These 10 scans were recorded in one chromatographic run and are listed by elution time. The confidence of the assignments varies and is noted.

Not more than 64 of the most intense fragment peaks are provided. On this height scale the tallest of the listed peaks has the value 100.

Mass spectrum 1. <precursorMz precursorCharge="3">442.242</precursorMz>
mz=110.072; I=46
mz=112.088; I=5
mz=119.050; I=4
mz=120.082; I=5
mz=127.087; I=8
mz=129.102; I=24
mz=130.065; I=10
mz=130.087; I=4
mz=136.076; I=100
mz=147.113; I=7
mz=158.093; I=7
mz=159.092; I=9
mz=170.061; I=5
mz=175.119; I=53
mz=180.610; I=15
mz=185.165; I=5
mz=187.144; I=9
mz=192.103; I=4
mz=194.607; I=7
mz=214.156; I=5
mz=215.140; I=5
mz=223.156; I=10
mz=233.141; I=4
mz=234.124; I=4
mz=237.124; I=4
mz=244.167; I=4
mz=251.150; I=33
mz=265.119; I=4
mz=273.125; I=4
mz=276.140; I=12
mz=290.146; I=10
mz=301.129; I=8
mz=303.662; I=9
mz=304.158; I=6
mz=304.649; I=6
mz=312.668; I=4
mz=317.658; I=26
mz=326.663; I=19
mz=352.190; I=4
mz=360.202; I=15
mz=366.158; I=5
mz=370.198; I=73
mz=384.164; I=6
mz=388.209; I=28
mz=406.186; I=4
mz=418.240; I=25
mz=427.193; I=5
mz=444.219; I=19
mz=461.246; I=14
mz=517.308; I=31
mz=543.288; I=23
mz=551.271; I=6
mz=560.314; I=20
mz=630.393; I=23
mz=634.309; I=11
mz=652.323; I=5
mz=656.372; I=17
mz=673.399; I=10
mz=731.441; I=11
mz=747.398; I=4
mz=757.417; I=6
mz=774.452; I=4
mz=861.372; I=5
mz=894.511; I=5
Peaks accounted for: 175.12 -> y1 +R; 290.15 -> y2 +D; 461.25 -> y3 +K(carb); 560.31 -> y4 +V; 673.40 -> y5 +L; 774.45 -> y6 +T; 251.15 -> b2 +HL; 388.21 -> b3 +H; 194.61 -> b3^2+; 551.27 -> b4 +Y; 276.14 -> b4^2+; 652.32 -> b5 +T; 326.66 -> b5^2+; 158.09 -> y1-17; 444.22 -> y3-17; 543.29 -> y4-17; 656.37 -> y5-17; 757.42 -> y6-17; 233.14 -> b2-18; 370.20 -> b3-18; 634.31 -> b5-18; 317.66 -> b5-18^2+; 747.40 -> b6-18; 223.16 -> a2; 187.14 -> int(TL-28); 215.14 -> int(TL); 237.12 -> int(YT-28); 265.12 -> int(YT); 301.13 -> int(HY); 110.07 -> H immonium; 112.09 -> R-17 immonium; 136.08 -> Y immonium
ID: HLHYTLVK(carb)DR (90%)
Molecular formula: C59H93N19O16
Theoretical neutral mass: 1323.7048 Da

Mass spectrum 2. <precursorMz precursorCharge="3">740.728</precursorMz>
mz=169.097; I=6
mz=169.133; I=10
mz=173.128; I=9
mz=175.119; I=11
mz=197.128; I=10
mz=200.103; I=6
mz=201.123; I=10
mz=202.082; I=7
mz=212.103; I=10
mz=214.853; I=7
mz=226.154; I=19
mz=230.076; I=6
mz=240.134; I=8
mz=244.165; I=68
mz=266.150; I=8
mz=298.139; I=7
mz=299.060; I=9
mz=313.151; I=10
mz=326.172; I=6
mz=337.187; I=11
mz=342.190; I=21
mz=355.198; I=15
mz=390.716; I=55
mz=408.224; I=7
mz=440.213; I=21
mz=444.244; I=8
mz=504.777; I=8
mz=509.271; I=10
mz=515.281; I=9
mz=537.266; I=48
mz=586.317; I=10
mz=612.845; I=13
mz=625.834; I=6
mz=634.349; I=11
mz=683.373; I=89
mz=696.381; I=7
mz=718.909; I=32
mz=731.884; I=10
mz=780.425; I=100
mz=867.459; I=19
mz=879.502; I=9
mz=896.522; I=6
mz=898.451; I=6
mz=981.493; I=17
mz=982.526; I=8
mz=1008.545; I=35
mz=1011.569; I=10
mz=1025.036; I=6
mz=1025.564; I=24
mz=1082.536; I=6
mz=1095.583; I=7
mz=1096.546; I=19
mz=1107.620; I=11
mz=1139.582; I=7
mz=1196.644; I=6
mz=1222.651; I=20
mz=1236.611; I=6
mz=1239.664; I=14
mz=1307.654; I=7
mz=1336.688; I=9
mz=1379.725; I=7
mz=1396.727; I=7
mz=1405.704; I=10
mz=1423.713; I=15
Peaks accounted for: 244.17 -> y2 +PK; 444.24 -> y4 +AE; 515.28 -> y5 +A; 586.32 -> y6 +A; 683.37 -> y7 +P; 342.19 -> y7^2+; 780.43 -> y8 +P; 390.72 -> y8^2+; 867.46 -> y9 +S; 981.49 -> y10 +N; 1423.71 -> y14; 1025.04 -> y20^2+; 896.52 -> b8; 1025.56 -> b9 +E; 1239.66 -> b11 +VD; 226.15 -> y2-18; 355.20 -> y3-18; 1405.70 -> y14-18; 212.10 -> b2-17; 313.15 -> b3-17; 879.50 -> b8-17; 1008.55 -> b9-17; 504.78 -> b9-17^2+; 1107.62 -> b10-17; 1222.65 -> b11-17; 1336.69 -> b12-17; 169.10 -> int(PA); 169.13 -> int(PV-28); 197.13 -> int(PV); 202.08 -> int(NS); 230.08 -> int(DN); 240.13 -> int(PAA); 266.15 -> int(PPA); 298.14 -> int(AEP); 326.17 -> int(PVE); 337.19 -> int(PPAA); 408.22 -> int(PPAAA); 440.21 -> int(PAAAE); 537.27 -> int(PPAAAE)
ID: (carb)-KGTTLRPVEVDNSPPAAAEPK (65%); else K(carb)GTTLRPVEVDNSPPAAAEPK (25%)
The fragments leave the site open.
Protein: Neural Wiskott-Aldrich syndrome protein (DPMN_016775, A0A9D4S7H5)

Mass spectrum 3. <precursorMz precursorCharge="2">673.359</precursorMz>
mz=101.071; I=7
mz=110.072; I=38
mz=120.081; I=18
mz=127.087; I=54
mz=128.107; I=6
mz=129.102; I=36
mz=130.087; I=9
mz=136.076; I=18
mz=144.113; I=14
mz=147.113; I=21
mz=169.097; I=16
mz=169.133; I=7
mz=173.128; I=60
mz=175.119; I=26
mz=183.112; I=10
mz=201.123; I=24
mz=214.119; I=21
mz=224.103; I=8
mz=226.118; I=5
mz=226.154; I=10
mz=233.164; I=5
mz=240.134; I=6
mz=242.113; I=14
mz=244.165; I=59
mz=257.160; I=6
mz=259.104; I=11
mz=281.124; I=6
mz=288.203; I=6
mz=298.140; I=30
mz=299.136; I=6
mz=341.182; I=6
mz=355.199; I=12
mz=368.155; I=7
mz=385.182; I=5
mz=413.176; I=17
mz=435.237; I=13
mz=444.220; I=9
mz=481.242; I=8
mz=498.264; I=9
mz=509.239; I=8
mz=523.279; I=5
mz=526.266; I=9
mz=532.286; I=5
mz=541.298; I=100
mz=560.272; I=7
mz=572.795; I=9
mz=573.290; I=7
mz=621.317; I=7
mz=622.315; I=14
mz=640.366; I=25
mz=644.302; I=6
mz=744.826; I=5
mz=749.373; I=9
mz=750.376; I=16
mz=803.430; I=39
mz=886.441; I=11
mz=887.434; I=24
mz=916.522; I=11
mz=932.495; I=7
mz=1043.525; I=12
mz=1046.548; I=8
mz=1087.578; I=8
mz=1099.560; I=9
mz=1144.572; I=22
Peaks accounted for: 147.11 -> y1 +K; 244.17 -> y2 +P; 541.30 -> y5 +PAE; 640.37 -> y6 +V; 803.43 -> y7 +Y; 1087.58 -> y10 +GNI; 129.10 -> y1-18; 130.09 -> y1-17; 226.15 -> y2-18; 355.20 -> y3-18; 242.11 -> b2-17; 299.14 -> b3-17; 413.18 -> b4-17; 526.27 -> b5-17; 144.11 -> a1; 259.10 -> int(SGN); 298.14 -> int(PAE); 136.08 -> Y immonium
ID: K(carb)SGNIYVPAEPK (90%)
Molecular formula: C60H96N16O19
Theoretical neutral mass: 1344.7038 Da
Protein: Large ribosomal subunit protein uL30 (DPMN_069956, A0A9D3Z553)

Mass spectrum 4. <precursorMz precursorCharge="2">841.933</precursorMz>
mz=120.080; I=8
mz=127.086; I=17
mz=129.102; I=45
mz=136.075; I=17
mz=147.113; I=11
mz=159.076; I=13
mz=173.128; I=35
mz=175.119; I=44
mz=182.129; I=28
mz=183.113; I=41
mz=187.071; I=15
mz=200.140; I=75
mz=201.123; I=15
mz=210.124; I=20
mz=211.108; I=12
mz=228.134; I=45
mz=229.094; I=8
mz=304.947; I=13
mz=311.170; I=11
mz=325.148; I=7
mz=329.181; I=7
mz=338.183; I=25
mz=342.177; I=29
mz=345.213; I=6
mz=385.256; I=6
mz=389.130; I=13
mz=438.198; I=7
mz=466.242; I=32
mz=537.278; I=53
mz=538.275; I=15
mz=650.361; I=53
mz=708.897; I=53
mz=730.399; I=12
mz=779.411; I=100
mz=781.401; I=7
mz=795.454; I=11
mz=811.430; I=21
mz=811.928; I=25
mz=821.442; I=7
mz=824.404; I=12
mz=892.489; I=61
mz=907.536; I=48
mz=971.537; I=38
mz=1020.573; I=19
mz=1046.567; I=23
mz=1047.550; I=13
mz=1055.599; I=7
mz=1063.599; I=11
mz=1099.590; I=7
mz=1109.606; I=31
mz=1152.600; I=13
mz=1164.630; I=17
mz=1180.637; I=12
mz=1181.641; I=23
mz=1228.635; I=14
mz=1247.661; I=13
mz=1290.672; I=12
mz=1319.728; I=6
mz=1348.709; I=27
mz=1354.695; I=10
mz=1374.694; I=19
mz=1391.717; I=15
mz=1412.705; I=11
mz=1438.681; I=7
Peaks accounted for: 175.12 -> y1 +R; 385.26 -> y3 +PI; 795.45 -> y7; 1109.61 -> y10 +SNL; 1180.64 -> y11 +A; 187.07 -> b2 +DA; 389.13 -> b4 +SD; 1391.72 -> y13-17; 159.08 -> a2; 1181.64 -> y11 13C
ID: DASDIASNLATTHPIR picked at isotope +1 (65%)

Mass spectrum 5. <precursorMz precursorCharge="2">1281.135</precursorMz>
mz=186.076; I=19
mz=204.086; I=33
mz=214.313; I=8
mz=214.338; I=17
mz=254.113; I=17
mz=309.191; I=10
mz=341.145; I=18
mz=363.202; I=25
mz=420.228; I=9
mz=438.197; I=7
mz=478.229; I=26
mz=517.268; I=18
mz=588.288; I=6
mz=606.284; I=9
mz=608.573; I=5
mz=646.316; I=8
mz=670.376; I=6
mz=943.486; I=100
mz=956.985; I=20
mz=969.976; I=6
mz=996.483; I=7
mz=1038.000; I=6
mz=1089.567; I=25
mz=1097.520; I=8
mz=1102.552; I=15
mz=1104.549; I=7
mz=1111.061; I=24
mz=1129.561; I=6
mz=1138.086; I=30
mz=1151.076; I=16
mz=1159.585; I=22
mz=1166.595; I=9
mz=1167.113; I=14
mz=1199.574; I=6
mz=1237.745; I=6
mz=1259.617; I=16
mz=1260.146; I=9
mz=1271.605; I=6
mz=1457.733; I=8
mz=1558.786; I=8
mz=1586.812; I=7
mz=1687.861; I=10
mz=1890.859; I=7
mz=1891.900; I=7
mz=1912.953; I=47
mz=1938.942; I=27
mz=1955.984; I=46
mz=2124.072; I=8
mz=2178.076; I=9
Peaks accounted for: 517.27 -> y4; 646.32 -> y5 +E; 943.49 -> y8 +PSL; 1457.73 -> y12; 1558.79 -> y13 +T; 1955.98 -> y17; 2124.07 -> y19 +PA; 1111.06 -> y20^2+ +P; 1159.59 -> y21^2+ +P; 341.15 -> b4; 438.20 -> b5 +P; 606.28 -> b7 +PA; 1104.55 -> b12; 1938.94 -> y17-17; 969.98 -> y17-17^2+; 1102.55 -> y20-17^2+; 1151.08 -> y21-17^2+; 588.29 -> b7-18; 363.20 -> int(PPPA)
ID: DAGPPPAPQTATSQQK(carb)PSLENIDR (35%)

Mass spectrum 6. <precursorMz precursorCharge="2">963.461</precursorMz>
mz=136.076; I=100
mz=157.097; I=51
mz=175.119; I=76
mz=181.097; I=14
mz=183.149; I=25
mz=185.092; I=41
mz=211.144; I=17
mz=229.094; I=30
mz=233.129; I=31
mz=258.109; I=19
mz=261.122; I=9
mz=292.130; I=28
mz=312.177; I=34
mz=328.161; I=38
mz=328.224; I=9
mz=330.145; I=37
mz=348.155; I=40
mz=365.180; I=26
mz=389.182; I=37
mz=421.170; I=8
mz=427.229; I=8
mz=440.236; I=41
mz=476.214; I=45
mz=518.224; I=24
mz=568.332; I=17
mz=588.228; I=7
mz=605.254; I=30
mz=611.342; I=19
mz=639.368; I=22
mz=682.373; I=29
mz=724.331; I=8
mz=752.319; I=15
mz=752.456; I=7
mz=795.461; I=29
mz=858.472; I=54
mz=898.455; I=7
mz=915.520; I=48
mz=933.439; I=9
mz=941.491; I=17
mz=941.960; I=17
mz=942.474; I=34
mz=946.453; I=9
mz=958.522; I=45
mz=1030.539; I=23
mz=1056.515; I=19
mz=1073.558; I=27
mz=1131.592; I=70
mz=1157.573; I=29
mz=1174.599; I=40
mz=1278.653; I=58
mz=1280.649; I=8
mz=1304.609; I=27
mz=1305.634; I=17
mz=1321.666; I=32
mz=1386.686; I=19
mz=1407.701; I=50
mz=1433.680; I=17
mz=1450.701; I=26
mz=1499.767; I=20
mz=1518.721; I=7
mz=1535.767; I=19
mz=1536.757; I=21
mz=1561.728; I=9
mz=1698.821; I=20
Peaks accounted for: 175.12 -> y1 +R; 312.18 -> y2 +H; 440.24 -> y3 +Q; 611.34 -> y4 +K(carb); 682.37 -> y5 +A; 795.46 -> y6 +L; 958.52 -> y7 +Y; 1073.56 -> y8 +D; 1174.60 -> y9 +T; 1321.67 -> y10 +F; 1450.70 -> y11 +E; 185.09 -> b2 +SP; 348.16 -> b3 +Y; 476.21 -> b4 +Q; 605.25 -> b5 +E; 752.32 -> b6 +F; 941.49 -> y7-17; 1056.52 -> y8-17; 1157.57 -> y9-17; 1433.68 -> y11-17; 1561.73 -> y12-17; 330.15 -> b3-18; 588.23 -> b5-17; 157.10 -> a2; 724.33 -> a6; 233.13 -> int(PY-28); 258.11 -> int(QE); 261.12 -> int(PY); 292.13 -> int(YQ); 389.18 -> int(PYQ); 421.17 -> int(YQE); 518.22 -> int(PYQE); 136.08 -> Y immonium
ID: SPYQEFTDYLAK(carb)QHR (90%)
Molecular formula: C86H124N24O27
Theoretical neutral mass: 1924.9068 Da

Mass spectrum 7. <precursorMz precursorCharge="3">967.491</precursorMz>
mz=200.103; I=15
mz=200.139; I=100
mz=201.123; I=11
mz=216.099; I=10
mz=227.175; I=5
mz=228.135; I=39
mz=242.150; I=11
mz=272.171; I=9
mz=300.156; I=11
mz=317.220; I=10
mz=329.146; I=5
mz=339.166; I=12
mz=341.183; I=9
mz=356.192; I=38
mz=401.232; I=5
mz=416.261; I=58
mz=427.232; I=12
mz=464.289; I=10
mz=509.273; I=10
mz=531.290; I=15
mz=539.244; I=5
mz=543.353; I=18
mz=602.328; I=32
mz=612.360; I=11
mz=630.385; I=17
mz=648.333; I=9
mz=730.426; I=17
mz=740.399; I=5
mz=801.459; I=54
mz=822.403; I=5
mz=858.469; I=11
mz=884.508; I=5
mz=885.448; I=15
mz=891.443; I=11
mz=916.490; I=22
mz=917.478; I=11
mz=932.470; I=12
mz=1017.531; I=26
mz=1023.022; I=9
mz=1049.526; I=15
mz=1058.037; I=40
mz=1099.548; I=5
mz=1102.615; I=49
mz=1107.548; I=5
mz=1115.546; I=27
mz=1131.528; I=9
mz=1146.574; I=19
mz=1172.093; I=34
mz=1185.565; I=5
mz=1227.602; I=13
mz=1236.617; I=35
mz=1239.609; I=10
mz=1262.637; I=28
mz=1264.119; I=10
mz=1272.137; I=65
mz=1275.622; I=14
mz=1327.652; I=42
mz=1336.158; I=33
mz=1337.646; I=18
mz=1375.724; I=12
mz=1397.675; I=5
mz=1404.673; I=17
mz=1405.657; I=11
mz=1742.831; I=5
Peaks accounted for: 416.26 -> y3 +LQR; 531.29 -> y4 +D; 602.33 -> y5 +A; 730.43 -> y6 +K; 801.46 -> y7 +A; 401.23 -> y7^2+; 916.49 -> y8 +D; 1017.53 -> y9 +T; 509.27 -> y9^2+; 1146.57 -> y10 +E; 1275.62 -> y11 +E; 1404.67 -> y12 +E; 1058.04 -> y18^2+; 1115.55 -> y19^2+ +D; 1172.09 -> y20^2+ +L; 1236.62 -> y21^2+ +E; 1272.14 -> y22^2+ +A; 1336.16 -> y23^2+ +Q; 228.14 -> b2 +NL; 356.19 -> b3 +Q; 427.23 -> b4 +A; 1049.53 -> y18-17^2+; 1227.60 -> y21-18^2+; 1327.65 -> y23-17^2+; 339.17 -> b3-17; 539.24 -> b5-17; 932.47 -> b16-18^2+; 200.14 -> a2; 200.10 -> int(QA); 242.15 -> int(LQ); 300.16 -> int(LDA); 329.15 -> int(QAE)
ID: NLQAELDALREQLEEETDAKADLQR picked at isotope +2 (99%)
Molecular formula: C120H200N36O47
Theoretical neutral mass: 2897.4367 Da
Protein: Myosin heavy chain (DPMN_182601, A0A9D4I5J7)

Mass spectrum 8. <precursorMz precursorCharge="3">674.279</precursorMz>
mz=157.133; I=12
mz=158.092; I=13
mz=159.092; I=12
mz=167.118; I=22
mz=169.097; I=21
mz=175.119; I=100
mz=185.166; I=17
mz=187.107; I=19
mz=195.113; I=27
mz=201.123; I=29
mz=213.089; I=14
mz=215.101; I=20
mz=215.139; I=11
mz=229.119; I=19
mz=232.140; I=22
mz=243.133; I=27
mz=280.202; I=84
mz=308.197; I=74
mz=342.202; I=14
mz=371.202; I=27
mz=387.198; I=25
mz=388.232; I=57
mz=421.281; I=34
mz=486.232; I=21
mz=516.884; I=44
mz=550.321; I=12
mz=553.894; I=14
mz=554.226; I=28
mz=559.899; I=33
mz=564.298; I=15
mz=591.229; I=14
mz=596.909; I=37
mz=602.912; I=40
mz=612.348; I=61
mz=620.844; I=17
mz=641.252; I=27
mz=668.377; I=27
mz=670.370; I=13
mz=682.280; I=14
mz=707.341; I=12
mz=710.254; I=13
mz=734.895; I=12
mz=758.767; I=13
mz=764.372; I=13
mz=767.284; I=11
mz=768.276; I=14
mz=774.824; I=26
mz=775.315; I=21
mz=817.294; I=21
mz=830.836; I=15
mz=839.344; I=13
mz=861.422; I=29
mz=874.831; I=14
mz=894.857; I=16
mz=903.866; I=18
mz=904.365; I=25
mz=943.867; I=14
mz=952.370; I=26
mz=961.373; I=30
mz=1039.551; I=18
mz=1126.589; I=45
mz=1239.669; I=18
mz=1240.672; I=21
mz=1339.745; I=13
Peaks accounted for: no ion series assigned
ID: no confident match

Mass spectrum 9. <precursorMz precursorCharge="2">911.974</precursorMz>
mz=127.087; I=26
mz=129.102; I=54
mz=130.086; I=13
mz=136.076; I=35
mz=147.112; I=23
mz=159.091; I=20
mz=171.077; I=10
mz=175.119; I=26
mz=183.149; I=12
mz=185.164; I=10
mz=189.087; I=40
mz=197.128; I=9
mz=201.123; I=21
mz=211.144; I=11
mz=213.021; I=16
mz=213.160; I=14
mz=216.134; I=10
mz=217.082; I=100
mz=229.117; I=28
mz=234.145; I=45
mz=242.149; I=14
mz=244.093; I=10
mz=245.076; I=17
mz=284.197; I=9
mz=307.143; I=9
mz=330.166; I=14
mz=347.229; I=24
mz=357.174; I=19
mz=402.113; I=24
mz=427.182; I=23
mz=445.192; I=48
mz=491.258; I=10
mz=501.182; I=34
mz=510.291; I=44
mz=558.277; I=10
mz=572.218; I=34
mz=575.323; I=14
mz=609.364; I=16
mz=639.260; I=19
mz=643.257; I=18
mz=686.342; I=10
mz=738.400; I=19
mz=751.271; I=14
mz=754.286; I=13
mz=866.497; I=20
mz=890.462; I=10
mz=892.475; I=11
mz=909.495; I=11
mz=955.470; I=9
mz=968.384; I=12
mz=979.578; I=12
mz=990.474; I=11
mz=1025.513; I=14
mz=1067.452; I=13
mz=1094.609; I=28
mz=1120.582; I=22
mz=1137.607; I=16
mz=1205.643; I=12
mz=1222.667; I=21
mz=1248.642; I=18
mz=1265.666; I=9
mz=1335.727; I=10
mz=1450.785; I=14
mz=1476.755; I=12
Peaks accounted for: 147.11 -> y1 +K; 234.15 -> y2 +S; 347.23 -> y3 +L; 510.29 -> y4 +Y; 609.36 -> y5 +V; 738.40 -> y6 +E; 909.50 -> y7 +K(carb); 1137.61 -> y9 +DI; 1265.67 -> y10 +Q; 217.08 -> b2 +SE; 330.17 -> b3 +I; 445.19 -> b4 +D; 558.28 -> b5 +L; 686.34 -> b6 +Q; 129.10 -> y1-18; 130.09 -> y1-17; 216.13 -> y2-18; 892.48 -> y7-17; 1120.58 -> y9-17; 1248.64 -> y10-17; 1476.76 -> y12-17; 427.18 -> b4-18; 189.09 -> a2; 201.12 -> int(LS); 229.12 -> int(ID); 242.15 -> int(LQ); 244.09 -> int(QD); 357.17 -> int(DLQ); 136.08 -> Y immonium
ID: SEIDLQDIK(carb)EVYLSK (85%)
Molecular formula: C80H131N19O29
Theoretical neutral mass: 1821.9360 Da
Protein: Annexin (DPMN_036687, A0A9D4RP24)

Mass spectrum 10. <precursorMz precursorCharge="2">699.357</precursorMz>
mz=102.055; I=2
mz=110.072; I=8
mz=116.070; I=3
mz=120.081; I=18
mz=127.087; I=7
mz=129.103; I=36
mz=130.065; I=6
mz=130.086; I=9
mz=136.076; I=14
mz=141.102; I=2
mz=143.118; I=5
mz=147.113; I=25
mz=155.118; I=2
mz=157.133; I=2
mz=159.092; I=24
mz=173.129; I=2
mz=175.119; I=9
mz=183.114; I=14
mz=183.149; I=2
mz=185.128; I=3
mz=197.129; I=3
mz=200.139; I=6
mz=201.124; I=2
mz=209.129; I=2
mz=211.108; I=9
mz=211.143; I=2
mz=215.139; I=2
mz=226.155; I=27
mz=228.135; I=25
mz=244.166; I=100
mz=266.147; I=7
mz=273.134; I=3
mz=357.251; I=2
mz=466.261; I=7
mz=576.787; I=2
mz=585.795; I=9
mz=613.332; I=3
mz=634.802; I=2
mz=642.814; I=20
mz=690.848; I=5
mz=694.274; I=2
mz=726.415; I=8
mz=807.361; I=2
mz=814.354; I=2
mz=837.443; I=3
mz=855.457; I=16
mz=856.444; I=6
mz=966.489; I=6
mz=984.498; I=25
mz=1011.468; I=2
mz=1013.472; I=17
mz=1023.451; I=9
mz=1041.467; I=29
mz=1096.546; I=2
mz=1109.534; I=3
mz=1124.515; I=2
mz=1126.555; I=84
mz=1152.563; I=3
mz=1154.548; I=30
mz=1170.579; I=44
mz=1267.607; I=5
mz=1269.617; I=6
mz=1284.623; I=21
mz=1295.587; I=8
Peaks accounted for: 147.11 -> y1 +K; 244.17 -> y2 +P; 357.25 -> y3 +L; 855.46 -> y7; 984.50 -> y8 +E; 1170.58 -> y9 +W; 585.80 -> y9^2+; 1284.62 -> y10 +N; 642.81 -> y10^2+; 228.14 -> b2 +IN; 694.27 -> b5 +WEE(na); 807.36 -> b6 +L; 1041.47 -> b8 +FS; 1154.55 -> b9 +L; 129.10 -> y1-18; 130.09 -> y1-17; 226.16 -> y2-18; 837.44 -> y7-18; 966.49 -> y8-18; 1152.56 -> y9-18; 576.79 -> y9-18^2+; 1267.61 -> y10-17; 211.11 -> b2-17; 1023.45 -> b8-18; 200.14 -> a2; 1013.47 -> a8; 1126.56 -> a9; 690.85 -> precursor-17^2+; 173.13 -> int(SL-28); 183.11 -> int(SL-18); 183.15 -> int(LP-28); 201.12 -> int(SL); 211.14 -> int(LP); 102.06 -> E immonium; 120.08 -> F immonium; 159.09 -> W immonium
ID: INWEELFSLPK plus a sodium ion in place of a proton (+21.982 Da), site not determined (90%)
Protein: phosphoenolpyruvate carboxykinase (GTP) (DPMN_174514, A0A9D4E6I1)

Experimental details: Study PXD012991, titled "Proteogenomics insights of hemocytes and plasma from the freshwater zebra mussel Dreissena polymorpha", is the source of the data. The analysed material came from Dreissena polymorpha. The digest was prepared with trypsin. The instrument was Q Exactive.